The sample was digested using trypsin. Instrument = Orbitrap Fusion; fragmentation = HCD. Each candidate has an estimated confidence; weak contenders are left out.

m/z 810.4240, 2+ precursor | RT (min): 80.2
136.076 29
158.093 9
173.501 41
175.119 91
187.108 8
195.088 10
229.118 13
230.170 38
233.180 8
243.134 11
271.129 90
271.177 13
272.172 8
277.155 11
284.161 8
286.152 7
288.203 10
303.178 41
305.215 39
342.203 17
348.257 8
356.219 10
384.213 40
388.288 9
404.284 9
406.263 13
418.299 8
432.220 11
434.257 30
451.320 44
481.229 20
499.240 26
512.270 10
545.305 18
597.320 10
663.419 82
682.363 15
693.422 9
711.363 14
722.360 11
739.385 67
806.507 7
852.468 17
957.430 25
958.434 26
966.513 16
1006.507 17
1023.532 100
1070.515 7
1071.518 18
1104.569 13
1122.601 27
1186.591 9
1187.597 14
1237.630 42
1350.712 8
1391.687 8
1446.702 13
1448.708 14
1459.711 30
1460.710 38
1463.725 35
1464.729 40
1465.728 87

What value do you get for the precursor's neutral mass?
1618.833 Da = 2 × (m/z − 1.00728).

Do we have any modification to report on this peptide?
Yes, modified as follows: a TMTpro tag on the N-terminus.

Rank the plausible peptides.
(tmtpro)-EYNMDLYVLR (0.99)

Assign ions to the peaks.
m/z 175.119: y1
m/z 288.203: y2
m/z 663.419: y5
m/z 1023.532: y8
m/z 512.270: y8 2+
m/z 1186.591: y9
m/z 434.257: b1
m/z 597.320: b2
m/z 711.363: b3
m/z 957.430: b5
m/z 1070.515: b6
m/z 158.093: y1-NH3
m/z 271.177: y2-NH3
m/z 1006.507: y8-NH3
m/z 406.263: a1
m/z 136.076: Y immonium
m/z 305.215: intact tag
m/z 958.434: b5 isotope